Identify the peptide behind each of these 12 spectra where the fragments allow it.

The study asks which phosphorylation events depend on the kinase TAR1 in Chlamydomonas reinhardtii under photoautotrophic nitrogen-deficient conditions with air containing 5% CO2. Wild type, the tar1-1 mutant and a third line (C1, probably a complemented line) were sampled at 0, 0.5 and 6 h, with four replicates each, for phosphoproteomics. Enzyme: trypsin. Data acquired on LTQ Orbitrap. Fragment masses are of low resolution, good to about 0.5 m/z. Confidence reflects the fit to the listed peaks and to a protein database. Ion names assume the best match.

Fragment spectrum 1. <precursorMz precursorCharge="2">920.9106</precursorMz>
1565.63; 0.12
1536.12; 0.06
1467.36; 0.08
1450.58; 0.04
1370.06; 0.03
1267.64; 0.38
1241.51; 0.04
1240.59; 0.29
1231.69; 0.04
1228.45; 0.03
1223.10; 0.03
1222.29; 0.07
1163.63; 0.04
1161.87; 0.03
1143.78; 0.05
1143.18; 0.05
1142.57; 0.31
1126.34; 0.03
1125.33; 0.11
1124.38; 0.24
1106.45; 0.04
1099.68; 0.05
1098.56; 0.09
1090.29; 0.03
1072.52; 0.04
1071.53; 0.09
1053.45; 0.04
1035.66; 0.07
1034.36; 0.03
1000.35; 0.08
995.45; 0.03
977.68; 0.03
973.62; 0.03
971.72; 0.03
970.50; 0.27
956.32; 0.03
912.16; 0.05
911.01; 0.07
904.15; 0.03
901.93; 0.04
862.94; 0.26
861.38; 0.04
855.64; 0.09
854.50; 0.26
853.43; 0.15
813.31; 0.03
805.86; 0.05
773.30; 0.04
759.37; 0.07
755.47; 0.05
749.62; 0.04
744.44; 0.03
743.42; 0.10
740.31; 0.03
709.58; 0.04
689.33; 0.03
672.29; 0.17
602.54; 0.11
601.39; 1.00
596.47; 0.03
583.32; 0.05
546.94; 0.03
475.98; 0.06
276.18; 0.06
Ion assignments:
m/z 276.18: y2 +TR
m/z 601.39: y5 +PLD
m/z 672.29: y6 +A
m/z 743.42: y7 +A
m/z 970.50: y9 +VQ
m/z 1267.64: y12 +PAE
m/z 1098.56: b10
m/z 1240.59: b12 +AA
m/z 1450.58: b14 +PL
m/z 1565.63: b15 +D
m/z 583.32: y5-H2O
m/z 853.43: y8-H2O
m/z 854.50: y8-NH3
m/z 773.30: b8-H3PO4
m/z 1000.35: b10-H3PO4
m/z 1071.53: b11-H3PO4
m/z 1142.57: b12-H3PO4
m/z 602.54: y5 isotope
m/z 744.44: y7 isotope
m/z 855.64: y8-NH3 isotope
m/z 1072.52: b11-H3PO4 isotope
m/z 1241.51: b12 isotope
Interpretation: S[+79.9663]AM[+15.9949]STPAEVQAAPLDTR, probability 35%; else SAM[+15.9949]S[+79.9663]TPAEVQAAPLDTR, probability 35%; else SAM[+15.9949]ST[+79.9663]PAEVQAAPLDTR, probability 30%
Too few site-determining ions to place the modification firmly.

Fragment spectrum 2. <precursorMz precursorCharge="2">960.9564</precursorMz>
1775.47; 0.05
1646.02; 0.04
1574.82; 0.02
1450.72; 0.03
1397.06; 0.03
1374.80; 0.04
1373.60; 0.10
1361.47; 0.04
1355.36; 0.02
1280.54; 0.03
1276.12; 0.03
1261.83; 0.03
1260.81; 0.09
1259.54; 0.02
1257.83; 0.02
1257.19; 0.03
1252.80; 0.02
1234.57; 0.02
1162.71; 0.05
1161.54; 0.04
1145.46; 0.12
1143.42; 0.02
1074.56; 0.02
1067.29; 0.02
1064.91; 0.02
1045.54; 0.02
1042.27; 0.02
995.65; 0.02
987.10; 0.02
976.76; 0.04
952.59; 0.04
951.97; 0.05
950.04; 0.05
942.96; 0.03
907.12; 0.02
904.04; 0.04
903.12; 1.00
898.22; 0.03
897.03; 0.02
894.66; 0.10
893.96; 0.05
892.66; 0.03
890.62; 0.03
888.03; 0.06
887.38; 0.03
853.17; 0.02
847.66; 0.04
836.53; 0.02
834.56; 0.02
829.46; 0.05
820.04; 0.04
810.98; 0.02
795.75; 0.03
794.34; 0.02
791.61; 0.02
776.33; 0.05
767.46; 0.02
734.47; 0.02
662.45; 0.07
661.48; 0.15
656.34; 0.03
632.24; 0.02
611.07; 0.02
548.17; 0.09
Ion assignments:
m/z 548.17: y5
m/z 661.48: y6 +I
m/z 776.33: y7 +D
m/z 847.66: y8 +A
m/z 1259.54: y12
m/z 734.47: y14^2+ +AH
m/z 836.53: b9
m/z 1145.46: b12 +S[+79.9663]AA
m/z 1260.81: b13 +D
m/z 1373.60: b14 +I
m/z 1574.82: b16 +SN
m/z 829.46: y8-H2O
m/z 1161.54: y12-H3PO4
m/z 1450.72: y14-NH3
m/z 976.76: b11-H3PO4
m/z 1162.71: b13-H3PO4
m/z 951.97: prec-H2O^2+
m/z 1261.83: b13 isotope
Interpretation: ALVGLAHSSS[+79.9663]AADISNAEK, probability 60%; else ALVGLAHS[+79.9663]SSAADISNAEK, probability 25%; else ALVGLAHSS[+79.9663]SAADISNAEK, probability 10%
Too few site-determining ions to place the modification firmly.

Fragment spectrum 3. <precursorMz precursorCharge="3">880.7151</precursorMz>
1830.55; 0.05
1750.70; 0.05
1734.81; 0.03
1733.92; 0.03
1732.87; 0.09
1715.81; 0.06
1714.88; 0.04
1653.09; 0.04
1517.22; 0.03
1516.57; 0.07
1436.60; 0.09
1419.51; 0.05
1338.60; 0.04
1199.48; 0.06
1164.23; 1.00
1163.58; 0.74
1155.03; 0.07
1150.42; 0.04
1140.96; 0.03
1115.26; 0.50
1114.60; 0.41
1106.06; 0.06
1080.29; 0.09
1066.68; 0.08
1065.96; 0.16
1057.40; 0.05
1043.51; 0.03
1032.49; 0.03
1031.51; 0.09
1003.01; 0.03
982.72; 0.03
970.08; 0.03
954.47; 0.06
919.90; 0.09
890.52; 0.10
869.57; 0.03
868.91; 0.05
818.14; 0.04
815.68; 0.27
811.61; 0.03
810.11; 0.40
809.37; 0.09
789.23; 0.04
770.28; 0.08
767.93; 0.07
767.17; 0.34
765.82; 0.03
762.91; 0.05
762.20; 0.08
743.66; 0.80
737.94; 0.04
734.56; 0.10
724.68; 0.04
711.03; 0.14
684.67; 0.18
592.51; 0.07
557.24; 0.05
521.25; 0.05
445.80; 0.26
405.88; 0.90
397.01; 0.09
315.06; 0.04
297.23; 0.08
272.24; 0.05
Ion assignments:
m/z 272.24: y2 +PR
m/z 890.52: y7
m/z 445.80: y7^2+
m/z 1031.51: y19^2+
m/z 1115.26: y20^2+ +S[+79.9663]
m/z 1163.58: y21^2+ +P
m/z 315.06: b4
m/z 1750.70: b18
m/z 789.23: y15-H3PO4^2+
m/z 982.72: y19-H3PO4^2+
m/z 1065.96: y20-H3PO4^2+
m/z 1106.06: y20-H2O^2+
m/z 711.03: y20-H3PO4^3+
m/z 767.17: y22-H3PO4^3+
m/z 297.23: b4-H2O
m/z 397.01: y7-H3PO4^2+ or y6^2+
m/z 743.66: y20^3+ or y21-H3PO4^3+
m/z 809.37: y14^2+ or b17-H2O^2+
Interpretation: AATAPS[+79.9663]GSENGAVAIEEDPRPTS[+79.9663]PR, probability 55%; else AATAPS[+79.9663]GS[+79.9663]ENGAVAIEEDPRPTSPR, probability 30%; else AATAPS[+79.9663]GSENGAVAIEEDPRPT[+79.9663]SPR, probability 5%
Too few site-determining ions to place the modification firmly.

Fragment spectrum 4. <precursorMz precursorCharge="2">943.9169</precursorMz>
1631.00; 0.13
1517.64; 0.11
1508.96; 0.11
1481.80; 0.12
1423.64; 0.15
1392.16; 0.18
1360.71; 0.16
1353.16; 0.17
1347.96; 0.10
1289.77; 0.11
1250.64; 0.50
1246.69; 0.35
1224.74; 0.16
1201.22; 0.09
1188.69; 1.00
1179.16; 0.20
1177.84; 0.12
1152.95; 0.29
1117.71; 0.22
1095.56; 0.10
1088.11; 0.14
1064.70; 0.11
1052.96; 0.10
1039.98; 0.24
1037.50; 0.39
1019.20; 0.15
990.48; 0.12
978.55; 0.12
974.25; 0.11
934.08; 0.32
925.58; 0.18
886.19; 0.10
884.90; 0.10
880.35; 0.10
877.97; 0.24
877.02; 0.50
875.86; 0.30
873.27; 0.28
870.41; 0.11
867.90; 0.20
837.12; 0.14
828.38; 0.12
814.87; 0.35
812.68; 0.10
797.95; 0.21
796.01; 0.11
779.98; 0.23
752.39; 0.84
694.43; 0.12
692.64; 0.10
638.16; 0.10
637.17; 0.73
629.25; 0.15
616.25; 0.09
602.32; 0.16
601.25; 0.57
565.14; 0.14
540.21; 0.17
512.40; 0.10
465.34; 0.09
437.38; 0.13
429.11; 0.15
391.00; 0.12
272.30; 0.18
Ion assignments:
m/z 272.30: y2 +PR
m/z 540.21: y4 +ST[+79.9663]
m/z 637.17: y5 +P
m/z 752.39: y6 +D
m/z 978.55: y8 +LI
m/z 1188.69: y10 +PL
m/z 1360.71: y12 +TA
m/z 1250.64: b13
m/z 429.11: b6-H3PO4
m/z 601.25: b8-H3PO4
m/z 1037.50: b12-H3PO4
m/z 602.32: b8-H3PO4 isotope
m/z 638.16: y5 isotope
Interpretation: S[+79.9663]AGSGSTAPLLIDPST[+79.9663]PR, probability 55%; else S[+79.9663]AGSGSTAPLLIDPS[+79.9663]TPR, probability 15%; else SAGS[+79.9663]GSTAPLLIDPST[+79.9663]PR, probability 5%
Too few site-determining ions to place the modification firmly.

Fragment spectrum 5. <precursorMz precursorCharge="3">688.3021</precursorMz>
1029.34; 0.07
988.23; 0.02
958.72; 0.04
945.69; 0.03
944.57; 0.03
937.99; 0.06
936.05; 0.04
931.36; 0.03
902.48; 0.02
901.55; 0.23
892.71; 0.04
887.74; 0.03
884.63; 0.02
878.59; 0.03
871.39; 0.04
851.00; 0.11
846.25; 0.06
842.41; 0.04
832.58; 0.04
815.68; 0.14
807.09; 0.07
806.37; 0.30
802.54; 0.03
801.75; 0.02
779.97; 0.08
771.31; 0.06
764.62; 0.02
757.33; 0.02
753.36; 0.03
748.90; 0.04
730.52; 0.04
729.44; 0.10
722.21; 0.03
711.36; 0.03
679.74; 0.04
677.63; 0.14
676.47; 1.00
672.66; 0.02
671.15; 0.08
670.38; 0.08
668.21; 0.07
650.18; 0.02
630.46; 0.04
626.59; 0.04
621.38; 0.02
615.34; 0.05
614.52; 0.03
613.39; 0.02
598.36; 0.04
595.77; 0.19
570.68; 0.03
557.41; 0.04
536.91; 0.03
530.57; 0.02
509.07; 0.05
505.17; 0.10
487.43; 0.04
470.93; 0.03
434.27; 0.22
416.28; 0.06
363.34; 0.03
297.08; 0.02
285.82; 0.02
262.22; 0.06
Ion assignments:
m/z 262.22: y2 +SR
m/z 363.34: y3 +T
m/z 434.27: y4 +A
m/z 505.17: y5 +A
m/z 1029.34: b10
m/z 729.44: b15^2+
m/z 779.97: b16^2+ +T
m/z 815.68: b17^2+ +A
m/z 851.00: b18^2+ +A
m/z 901.55: b19^2+ +T
m/z 416.28: y4-H2O
m/z 931.36: b10-H3PO4
m/z 806.37: b17-H2O^2+
Interpretation: S[+79.9663]DTGSTTDLASQAAATAATSR, probability 35%; else SDTGSTTDLAS[+79.9663]QAAATAATSR, probability 30%; else SDTGS[+79.9663]TTDLASQAAATAATSR, probability 10%; else SDT[+79.9663]GSTTDLASQAAATAATSR, probability 5%
Too few site-determining ions to place the modification firmly.

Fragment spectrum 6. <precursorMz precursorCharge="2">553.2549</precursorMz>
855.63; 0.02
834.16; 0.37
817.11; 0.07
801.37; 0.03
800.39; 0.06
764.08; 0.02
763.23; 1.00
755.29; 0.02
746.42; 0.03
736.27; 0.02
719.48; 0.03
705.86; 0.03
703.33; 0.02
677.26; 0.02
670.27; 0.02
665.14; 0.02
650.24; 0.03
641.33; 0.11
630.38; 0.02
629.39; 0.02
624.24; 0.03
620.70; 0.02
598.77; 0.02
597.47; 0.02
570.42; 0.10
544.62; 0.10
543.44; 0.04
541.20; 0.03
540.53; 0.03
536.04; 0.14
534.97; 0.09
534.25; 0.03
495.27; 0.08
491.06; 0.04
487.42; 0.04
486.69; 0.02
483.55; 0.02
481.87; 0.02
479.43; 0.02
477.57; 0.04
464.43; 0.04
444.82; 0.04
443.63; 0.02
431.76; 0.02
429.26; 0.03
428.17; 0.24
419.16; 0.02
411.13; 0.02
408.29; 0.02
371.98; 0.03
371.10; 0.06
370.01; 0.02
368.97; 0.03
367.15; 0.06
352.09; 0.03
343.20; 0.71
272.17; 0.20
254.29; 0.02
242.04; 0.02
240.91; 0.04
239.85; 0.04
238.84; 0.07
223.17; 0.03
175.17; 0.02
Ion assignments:
m/z 272.17: y2 +PR
m/z 343.20: y3 +A
m/z 570.42: y5 +NL
m/z 641.33: y6 +A
m/z 536.04: b5
m/z 650.24: b6 +N
m/z 763.23: b7 +L
m/z 834.16: b8 +A
m/z 367.15: b4-H3PO4
m/z 736.27: b8-H3PO4
m/z 764.08: b7 isotope
Interpretation: [-17.0265]-QSS[+79.9663]VANLAPR, probability 55%; else [-17.0265]-QS[+79.9663]SVANLAPR, probability 40%
Too few site-determining ions to place the modification firmly.

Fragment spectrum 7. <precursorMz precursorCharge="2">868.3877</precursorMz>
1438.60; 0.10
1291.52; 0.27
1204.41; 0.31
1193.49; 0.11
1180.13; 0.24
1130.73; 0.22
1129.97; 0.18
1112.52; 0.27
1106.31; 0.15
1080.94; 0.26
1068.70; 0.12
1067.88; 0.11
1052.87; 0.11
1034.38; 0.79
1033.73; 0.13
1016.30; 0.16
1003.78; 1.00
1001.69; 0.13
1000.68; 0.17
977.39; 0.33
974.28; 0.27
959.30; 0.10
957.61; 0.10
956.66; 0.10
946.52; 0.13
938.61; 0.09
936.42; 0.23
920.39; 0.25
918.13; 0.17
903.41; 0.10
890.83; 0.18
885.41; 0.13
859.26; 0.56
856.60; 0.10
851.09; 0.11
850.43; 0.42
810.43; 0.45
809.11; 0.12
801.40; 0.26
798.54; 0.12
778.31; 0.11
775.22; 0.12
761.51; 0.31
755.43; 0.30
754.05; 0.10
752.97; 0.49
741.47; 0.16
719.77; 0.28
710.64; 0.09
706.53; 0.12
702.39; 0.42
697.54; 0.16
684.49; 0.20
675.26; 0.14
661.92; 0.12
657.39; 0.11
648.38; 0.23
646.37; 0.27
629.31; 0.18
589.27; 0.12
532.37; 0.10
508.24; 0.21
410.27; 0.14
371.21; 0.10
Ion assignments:
m/z 508.24: y4
m/z 675.26: y5 +S[+79.9663]
m/z 920.39: y8 +SAS
m/z 977.39: y9 +G
m/z 1034.38: y10 +G
m/z 1204.41: y12 +GL
m/z 1291.52: y13 +S
m/z 646.37: y13^2+
m/z 1438.60: y14 +F
m/z 719.77: y14^2+
m/z 755.43: y15^2+ +A
m/z 532.37: b5
m/z 589.27: b6 +G
m/z 702.39: b7 +L
m/z 410.27: y4-H3PO4
m/z 959.30: y9-H2O
m/z 936.42: y10-H3PO4
m/z 1193.49: y13-H3PO4
m/z 706.53: y15-H3PO4^2+
m/z 684.49: b7-H2O
m/z 741.47: b8-H2O
m/z 798.54: b9-H2O
m/z 885.41: b10-H2O
m/z 946.52: a11
m/z 903.41: b10 or y8-NH3
m/z 859.26: prec-H2O^2+
Interpretation: LLAFSGLGGSASS[+79.9663]PS[+79.9663]PK, probability 85%; else LLAFSGLGGSAS[+79.9663]SPS[+79.9663]PK, probability 10%
Too few site-determining ions to place the modification firmly.
Error: -1.3 ppm; Intensity explained: 44%

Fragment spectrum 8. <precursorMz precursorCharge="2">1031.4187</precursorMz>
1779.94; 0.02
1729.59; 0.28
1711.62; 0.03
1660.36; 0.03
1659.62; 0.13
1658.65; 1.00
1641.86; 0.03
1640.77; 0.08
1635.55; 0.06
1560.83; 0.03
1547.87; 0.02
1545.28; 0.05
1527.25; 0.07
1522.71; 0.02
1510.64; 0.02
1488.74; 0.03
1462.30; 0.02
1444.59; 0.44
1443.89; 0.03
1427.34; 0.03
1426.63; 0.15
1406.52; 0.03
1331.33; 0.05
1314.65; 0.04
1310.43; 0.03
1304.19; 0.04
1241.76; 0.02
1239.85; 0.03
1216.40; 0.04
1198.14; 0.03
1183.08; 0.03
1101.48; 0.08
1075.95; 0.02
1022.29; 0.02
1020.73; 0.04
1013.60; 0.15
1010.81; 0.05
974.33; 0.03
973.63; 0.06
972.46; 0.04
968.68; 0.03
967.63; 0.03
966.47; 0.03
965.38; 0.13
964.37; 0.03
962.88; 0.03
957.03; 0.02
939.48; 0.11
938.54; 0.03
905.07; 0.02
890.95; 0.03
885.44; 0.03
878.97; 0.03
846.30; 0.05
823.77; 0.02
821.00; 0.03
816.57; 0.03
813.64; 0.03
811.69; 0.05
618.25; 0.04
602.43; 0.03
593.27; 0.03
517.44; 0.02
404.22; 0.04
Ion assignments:
m/z 404.22: y4
m/z 517.44: y5 +I
m/z 618.25: y6 +T
m/z 846.30: y8 +DI
m/z 1314.65: y12
m/z 1635.55: y15 +SM[+15.9949]S
m/z 1101.48: b10
m/z 1331.33: b12 +DD
m/z 1444.59: b13 +I
m/z 1658.65: b15 +TI
m/z 1729.59: b16 +A
m/z 1426.63: b13-H2O
m/z 1427.34: b13-NH3
m/z 1640.77: b15-H2O
m/z 1711.62: b16-H2O
m/z 1641.86: b15-H2O isotope
m/z 1659.62: b15 isotope
Interpretation: NTPNSM[+15.9949]SS[+79.9663]ADDDITIASNL, probability 35%; else NT[+79.9663]PNSM[+15.9949]SSADDDITIASNL, probability 20%; else NTPNSM[+15.9949]S[+79.9663]SADDDITIASNL, probability 20%; else NTPNS[+79.9663]M[+15.9949]SSADDDITIASNL, probability 20%
Too few site-determining ions to place the modification firmly.

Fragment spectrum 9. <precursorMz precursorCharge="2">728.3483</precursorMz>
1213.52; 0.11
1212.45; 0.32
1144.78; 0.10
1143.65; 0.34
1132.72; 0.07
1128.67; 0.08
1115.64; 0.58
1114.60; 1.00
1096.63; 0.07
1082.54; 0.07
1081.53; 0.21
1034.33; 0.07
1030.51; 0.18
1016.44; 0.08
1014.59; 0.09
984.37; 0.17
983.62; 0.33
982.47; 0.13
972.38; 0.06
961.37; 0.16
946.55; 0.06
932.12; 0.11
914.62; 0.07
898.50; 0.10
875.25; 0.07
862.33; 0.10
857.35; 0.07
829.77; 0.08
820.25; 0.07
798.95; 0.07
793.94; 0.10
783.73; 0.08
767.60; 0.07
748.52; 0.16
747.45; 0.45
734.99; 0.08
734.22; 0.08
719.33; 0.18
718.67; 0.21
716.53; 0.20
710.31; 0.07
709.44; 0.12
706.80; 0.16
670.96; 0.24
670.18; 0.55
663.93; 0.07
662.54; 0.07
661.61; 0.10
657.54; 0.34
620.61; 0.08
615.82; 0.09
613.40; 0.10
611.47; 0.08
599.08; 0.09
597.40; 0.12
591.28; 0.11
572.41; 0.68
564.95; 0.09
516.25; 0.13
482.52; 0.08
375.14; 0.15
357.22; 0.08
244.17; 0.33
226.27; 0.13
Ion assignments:
m/z 244.17: y2 +PK
m/z 375.14: y3 +M
m/z 591.28: y5 +SE
m/z 747.45: y6 +R
m/z 862.33: y7 +D
m/z 961.37: y8 +V
m/z 1128.67: y9 +S[+79.9663]
m/z 564.95: y9^2+
m/z 709.44: b6
m/z 1081.53: b9 +RSE
m/z 1212.45: b10 +M
m/z 226.27: y2-H2O
m/z 357.22: y3-H2O
m/z 1030.51: y9-H3PO4
m/z 1143.65: y10-H3PO4
m/z 572.41: y10-H3PO4^2+
m/z 611.47: b6-H3PO4
m/z 767.60: b7-H3PO4
m/z 983.62: b9-H3PO4
m/z 1114.60: b10-H3PO4
m/z 719.33: prec-H2O^2+
m/z 710.31: b6 isotope
m/z 748.52: y6 isotope
m/z 1082.54: b9 isotope
m/z 1115.64: b10-H3PO4 isotope
m/z 1144.78: y10-H3PO4 isotope
m/z 1213.52: b10 isotope
Interpretation: TLLS[+79.9663]VDRSEMPK, probability 99%
Error: -1.4 ppm; Intensity explained: 59%

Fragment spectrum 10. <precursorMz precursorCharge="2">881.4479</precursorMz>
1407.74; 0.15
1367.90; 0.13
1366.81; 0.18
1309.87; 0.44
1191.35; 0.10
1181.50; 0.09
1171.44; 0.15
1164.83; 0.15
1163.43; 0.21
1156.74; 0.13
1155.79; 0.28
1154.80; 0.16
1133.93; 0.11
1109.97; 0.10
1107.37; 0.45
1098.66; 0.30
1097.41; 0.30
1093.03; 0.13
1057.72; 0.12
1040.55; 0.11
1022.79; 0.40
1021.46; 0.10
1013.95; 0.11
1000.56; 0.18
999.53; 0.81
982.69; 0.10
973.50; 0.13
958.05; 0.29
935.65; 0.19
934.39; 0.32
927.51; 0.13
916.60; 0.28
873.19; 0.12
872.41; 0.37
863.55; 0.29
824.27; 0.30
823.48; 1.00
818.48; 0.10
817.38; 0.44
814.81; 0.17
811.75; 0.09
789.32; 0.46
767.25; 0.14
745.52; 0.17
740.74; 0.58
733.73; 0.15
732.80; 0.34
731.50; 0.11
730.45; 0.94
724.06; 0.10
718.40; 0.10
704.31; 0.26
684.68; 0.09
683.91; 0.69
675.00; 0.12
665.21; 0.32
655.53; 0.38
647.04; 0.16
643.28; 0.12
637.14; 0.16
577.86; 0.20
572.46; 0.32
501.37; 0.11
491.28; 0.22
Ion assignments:
m/z 927.51: y9
m/z 1040.55: y10 +L
m/z 1097.41: y11 +G
m/z 1407.74: y15
m/z 732.80: y16^2+ +G
m/z 789.32: y17^2+ +L
m/z 665.21: b8
m/z 934.39: b11 +GLV
m/z 1021.46: b12 +S
m/z 1163.43: b14 +AA
m/z 643.28: y7-H3PO4
m/z 730.45: y8-H3PO4
m/z 999.53: y11-H3PO4
m/z 683.91: y16-H3PO4^2+
m/z 491.28: b6-H2O
m/z 817.38: b10-H2O
m/z 637.14: a8
m/z 655.53: y15-H3PO4^2+ or y14^2+
m/z 704.31: b9-H2O or y15^2+
m/z 872.41: prec-H2O^2+
m/z 731.50: y8-H3PO4 isotope
m/z 818.48: b10-H2O isotope
m/z 1000.56: y11-H3PO4 isotope
Interpretation: SPLGPGGVGLVSAAS[+79.9663]GSLR, probability 65%; else SPLGPGGVGLVSAASGS[+79.9663]LR, probability 30%
Too few site-determining ions to place the modification firmly.

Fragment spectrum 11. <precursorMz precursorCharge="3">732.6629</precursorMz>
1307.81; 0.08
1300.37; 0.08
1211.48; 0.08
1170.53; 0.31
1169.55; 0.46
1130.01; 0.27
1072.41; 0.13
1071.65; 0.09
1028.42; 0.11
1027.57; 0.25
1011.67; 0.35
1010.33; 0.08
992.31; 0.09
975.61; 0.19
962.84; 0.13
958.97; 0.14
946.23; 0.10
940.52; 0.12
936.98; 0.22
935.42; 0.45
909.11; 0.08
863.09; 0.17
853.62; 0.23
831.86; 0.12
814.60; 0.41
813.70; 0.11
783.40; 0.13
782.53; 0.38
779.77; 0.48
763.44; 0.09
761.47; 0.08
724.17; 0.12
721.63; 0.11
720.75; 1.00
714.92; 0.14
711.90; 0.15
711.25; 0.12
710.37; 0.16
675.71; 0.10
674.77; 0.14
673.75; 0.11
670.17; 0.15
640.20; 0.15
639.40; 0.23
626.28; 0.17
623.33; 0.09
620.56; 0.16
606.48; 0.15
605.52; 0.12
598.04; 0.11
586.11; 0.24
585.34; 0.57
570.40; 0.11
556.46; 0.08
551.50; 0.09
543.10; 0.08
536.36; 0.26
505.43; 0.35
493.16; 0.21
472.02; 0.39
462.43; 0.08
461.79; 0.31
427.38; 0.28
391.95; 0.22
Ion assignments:
m/z 639.40: y5
m/z 710.37: y6 +A
m/z 1072.41: y10
m/z 1169.55: y11 +P
m/z 585.34: y11^2+
m/z 814.60: y17^2+
m/z 992.31: y20^2+ +EEP
m/z 782.53: b8
m/z 391.95: b8^2+
m/z 853.62: b9 +A
m/z 427.38: b9^2+
m/z 940.52: b10 +S
m/z 1027.57: b11 +S
m/z 1211.48: b13 +PS
m/z 606.48: b13^2+
m/z 779.77: b17^2+
m/z 1011.67: b21^2+
m/z 1071.65: y11-H3PO4
m/z 536.36: y11-H3PO4^2+
m/z 1010.33: b11-NH3
m/z 505.43: b11-H2O^2+
m/z 962.84: b21-H3PO4^2+
m/z 472.02: y4 or b4
m/z 623.33: b6-NH3 or y13-H3PO4^2+
m/z 863.09: b18^2+ or y18^2+
m/z 783.40: b8 isotope
m/z 1028.42: b11 isotope
m/z 1170.53: y11 isotope
Interpretation: RGEEPAAAASSPSGAM[+15.9949]AS[+79.9663]PSLR, probability 95%
Error: -0.4 ppm; Intensity explained: 52%

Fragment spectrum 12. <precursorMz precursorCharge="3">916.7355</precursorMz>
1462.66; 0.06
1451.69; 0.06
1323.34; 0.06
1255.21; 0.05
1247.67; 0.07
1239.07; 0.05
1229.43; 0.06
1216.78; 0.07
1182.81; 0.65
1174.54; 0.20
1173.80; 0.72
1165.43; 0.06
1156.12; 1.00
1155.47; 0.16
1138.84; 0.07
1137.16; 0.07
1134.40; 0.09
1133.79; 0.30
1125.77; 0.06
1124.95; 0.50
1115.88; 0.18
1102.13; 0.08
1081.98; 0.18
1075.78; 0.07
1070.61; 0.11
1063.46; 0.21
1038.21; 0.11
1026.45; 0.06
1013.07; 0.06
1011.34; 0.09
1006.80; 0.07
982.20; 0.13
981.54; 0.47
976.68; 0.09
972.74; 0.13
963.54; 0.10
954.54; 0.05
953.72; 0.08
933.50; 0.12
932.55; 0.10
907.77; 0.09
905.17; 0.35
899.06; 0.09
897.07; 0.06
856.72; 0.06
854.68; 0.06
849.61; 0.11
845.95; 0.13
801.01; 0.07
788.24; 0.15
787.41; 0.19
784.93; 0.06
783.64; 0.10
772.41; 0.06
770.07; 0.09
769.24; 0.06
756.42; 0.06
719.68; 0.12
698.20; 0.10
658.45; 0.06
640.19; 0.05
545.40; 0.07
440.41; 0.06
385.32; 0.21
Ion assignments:
m/z 783.64: y15^2+
m/z 981.54: y19^2+
m/z 1134.40: y22^2+ +TGM[+15.9949]
m/z 1182.81: y23^2+ +P
m/z 385.32: b4
m/z 787.41: b8
m/z 1070.61: b11 +PSV
m/z 1063.46: b22^2+
m/z 1155.47: b24^2+ +NA
m/z 932.55: y19-H3PO4^2+
m/z 1124.95: y22-H2O^2+
m/z 1173.80: y23-H2O^2+
m/z 770.07: b17-H3PO4^2+
m/z 963.54: b21-H3PO4^2+
m/z 719.68: b16-H3PO4^2+ or y13^2+
Interpretation: SLALPTGM[+15.9949]PSVLAGGS[+79.9663]TSADNTNAS[+79.9663]PR, probability 25%; else SLALPTGM[+15.9949]PSVLAGGSTS[+79.9663]ADNTNAS[+79.9663]PR, probability 25%; else SLALPTGM[+15.9949]PS[+79.9663]VLAGGSTSADNTNAS[+79.9663]PR, probability 15%; else SLALPTGM[+15.9949]PSVLAGGST[+79.9663]SADNTNAS[+79.9663]PR, probability 10%
Too few site-determining ions to place the modification firmly.